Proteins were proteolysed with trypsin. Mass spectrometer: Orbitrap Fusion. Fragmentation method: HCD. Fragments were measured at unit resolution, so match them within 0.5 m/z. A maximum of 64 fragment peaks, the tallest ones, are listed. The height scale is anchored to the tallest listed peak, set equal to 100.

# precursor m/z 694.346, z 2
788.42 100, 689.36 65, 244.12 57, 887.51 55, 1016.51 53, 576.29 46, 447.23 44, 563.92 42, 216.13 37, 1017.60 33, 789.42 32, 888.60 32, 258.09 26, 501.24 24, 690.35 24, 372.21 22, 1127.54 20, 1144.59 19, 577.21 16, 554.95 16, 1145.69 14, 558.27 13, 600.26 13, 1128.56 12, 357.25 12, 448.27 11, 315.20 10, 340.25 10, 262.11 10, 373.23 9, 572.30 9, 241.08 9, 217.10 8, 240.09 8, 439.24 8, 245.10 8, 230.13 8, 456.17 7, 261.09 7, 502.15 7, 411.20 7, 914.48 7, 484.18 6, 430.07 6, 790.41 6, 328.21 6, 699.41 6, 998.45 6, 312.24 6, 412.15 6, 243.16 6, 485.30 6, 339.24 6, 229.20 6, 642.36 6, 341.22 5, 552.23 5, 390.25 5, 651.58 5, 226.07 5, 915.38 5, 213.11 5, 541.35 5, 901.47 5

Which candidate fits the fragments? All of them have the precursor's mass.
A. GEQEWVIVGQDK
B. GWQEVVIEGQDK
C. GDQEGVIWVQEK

B, which is GWQEVVIEGQDK. b and y ions matched: 5 for A, 16 for B and 4 for C.

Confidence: 99%
Peaks accounted for: y2 +DK (262.11) | y3 +Q (390.25) | y4 +G (447.23) | y5 +E (576.29) | y6 +I (689.36) | y7 +V (788.42) | y8 +V (887.51) | y9 +E (1016.51) | y10 +Q (1144.59) | b2 +GW (244.12) | b3 +Q (372.21) | b4 +E (501.24) | b5 +V (600.26) | b6 +V (699.41) | y5-H2O (558.27) | y10-NH3 (1127.54) | b2-H2O (226.07) | b4-NH3 (484.18) | a2 (216.13) | a5 (572.30) | y4 isotope (448.27) | b4 isotope (502.15) | y5 isotope (577.21) | y6 isotope (690.35) | y7 isotope (789.42) | y8 isotope (888.60) | y9 isotope (1017.60) | y10-NH3 isotope (1128.56) | y10 isotope (1145.69)